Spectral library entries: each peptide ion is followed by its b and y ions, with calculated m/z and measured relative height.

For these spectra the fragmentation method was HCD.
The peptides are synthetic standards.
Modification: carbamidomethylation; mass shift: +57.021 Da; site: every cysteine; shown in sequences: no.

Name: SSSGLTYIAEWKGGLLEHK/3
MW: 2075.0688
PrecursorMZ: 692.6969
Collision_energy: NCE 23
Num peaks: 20
147.113 3 y1+
175.071 29 b2+
262.103 1 b3+
284.172 4 y2+
319.125 4 b4+
432.209 10 b5+
526.298 1 y4+
533.257 5 b6+
534.303 3 y9++
598.825 5 y10++
634.343 12 y11++
690.885 16 y12++
753.425 6 y7+
772.417 34 y13++
822.941 87 y14++
879.483 18 y15++
907.994 50 y16++
951.510 100 y17++
965.489 1 b18++
995.026 4 y18++

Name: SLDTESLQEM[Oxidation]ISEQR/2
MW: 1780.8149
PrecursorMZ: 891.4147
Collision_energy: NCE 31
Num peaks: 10
175.119 38 y1+
201.123 44 b2+
303.178 40 y2+
316.150 49 b3+
519.252 100 y4+
632.336 31 y5+
779.372 48 y6+
908.414 37 y7+
1036.473 86 y8+
1236.589 82 y10+

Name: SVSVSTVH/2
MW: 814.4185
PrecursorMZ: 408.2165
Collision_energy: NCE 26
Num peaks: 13
156.077 29 y1+
187.108 41 b2+
255.145 10 y2+
271.650 1 y5++
274.140 6 b3+
315.166 1 y6++
356.193 5 y3+
364.701 1 y7++
373.208 1 b4+
443.225 28 y4+
542.293 11 y5+
629.325 100 y6+
728.394 1 y7+

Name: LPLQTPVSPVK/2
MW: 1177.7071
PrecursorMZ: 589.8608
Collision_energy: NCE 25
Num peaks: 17
147.113 22 y1+
211.144 31 b2+
246.181 2 y2+
324.228 8 b3+
343.234 9 y3+
430.266 4 y4+
452.287 9 b4+
484.792 4 y9++
533.319 100 y10++
553.334 6 b5+
626.387 20 y6+
727.435 25 y7+
836.488 5 b8+
855.493 18 y8+
968.578 17 y9+
1032.609 4 b10+
1065.630 5 y10+

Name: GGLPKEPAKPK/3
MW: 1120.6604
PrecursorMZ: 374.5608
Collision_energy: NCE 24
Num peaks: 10
115.050 3 b2+
228.134 5 b3+
244.166 9 y2+
270.679 13 y5++
399.248 6 y7++
447.774 100 y8++
504.316 7 y9++
540.350 22 y5+
582.325 9 b6+
669.393 15 y6+

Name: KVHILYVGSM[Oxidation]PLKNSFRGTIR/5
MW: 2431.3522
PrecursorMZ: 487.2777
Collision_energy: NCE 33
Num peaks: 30
175.119 29 y1+
183.118 2 b3++
228.171 1 b2+
239.660 3 b4++
288.203 6 y2+
296.202 7 b5++
360.209 1 y9+++
365.230 29 b3+
377.734 7 b6++
418.741 2 y7++
430.254 18 y11+++
446.272 3 y4+
455.779 1 b8++
475.762 11 y8++
478.314 26 b4+
499.295 2 b9++
508.277 7 y13+++
527.284 45 y14+++
532.969 2 b14+++
539.809 26 y9++
560.307 27 y15+++
572.813 1 b10++
591.398 9 b5+
596.352 12 y10++
614.661 14 y16+++
644.878 100 y11++
754.461 5 b6+
761.912 2 y13++
790.422 23 y14++
839.956 4 y15++

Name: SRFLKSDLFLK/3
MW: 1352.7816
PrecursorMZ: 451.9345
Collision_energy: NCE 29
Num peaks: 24
147.113 51 y1+
244.140 11 b2+
260.197 25 y2+
316.698 4 b5++
360.214 19 b6++
361.708 3 y6++
391.209 28 b3+
407.265 18 y3+
417.727 27 b7++
425.755 7 y7++
474.269 20 b8++
504.293 100 b4+
520.349 29 y4+
547.803 22 b9++
555.832 4 y9++
604.345 16 b10++
632.388 38 b5+
635.376 21 y5+
719.420 5 b6+
722.408 79 y6+
834.447 11 b7+
850.503 9 y7+
947.531 8 b8+
1094.599 8 b9+

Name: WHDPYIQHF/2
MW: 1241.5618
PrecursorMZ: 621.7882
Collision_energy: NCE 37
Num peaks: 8
166.086 25 y1+
303.145 100 y2+
324.146 99 b2+
431.204 15 y3+
439.172 44 b3+
544.288 11 y4+
804.404 34 y6+
812.373 11 b6+

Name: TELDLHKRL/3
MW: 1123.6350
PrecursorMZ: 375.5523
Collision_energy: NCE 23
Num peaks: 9
132.102 15 y1+
231.098 16 b2+
277.182 7 y4++
333.724 21 y5++
391.238 21 y6++
416.298 6 y3+
447.780 100 y7++
512.301 40 y8++
553.357 6 y4+

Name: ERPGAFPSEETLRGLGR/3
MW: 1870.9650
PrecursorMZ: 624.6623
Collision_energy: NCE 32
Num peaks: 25
175.119 11 y1+
232.140 2 y2+
286.151 25 b2+
378.195 1 b7++
386.743 18 y7++
402.246 9 y4+
440.225 1 b4+
451.264 22 y8++
486.233 1 b9++
511.262 6 b5+
559.302 1 y10++
607.828 20 y11++
658.331 19 b6+
681.362 10 y12++
716.881 5 y13++
735.870 4 b13++
745.392 9 y14++
764.381 2 b14++
793.918 100 y15++
820.923 2 b15++
842.416 3 b8+
849.434 9 b16++
971.458 8 b9+
1100.501 6 b10+
1214.649 1 y11+

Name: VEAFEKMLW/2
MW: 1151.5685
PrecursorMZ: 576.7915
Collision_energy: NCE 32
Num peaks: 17
205.097 63 y1+
229.118 100 b2+
300.155 23 b3+
318.181 10 y2+
418.205 1 b7++
427.217 3 y6++
447.224 3 b4+
449.222 2 y3+
576.266 5 b5+
577.317 20 y4+
704.361 4 b6+
706.359 18 y5+
835.402 25 b7+
853.428 14 y6+
924.465 30 y7+
948.486 12 b8+
1053.507 8 y8+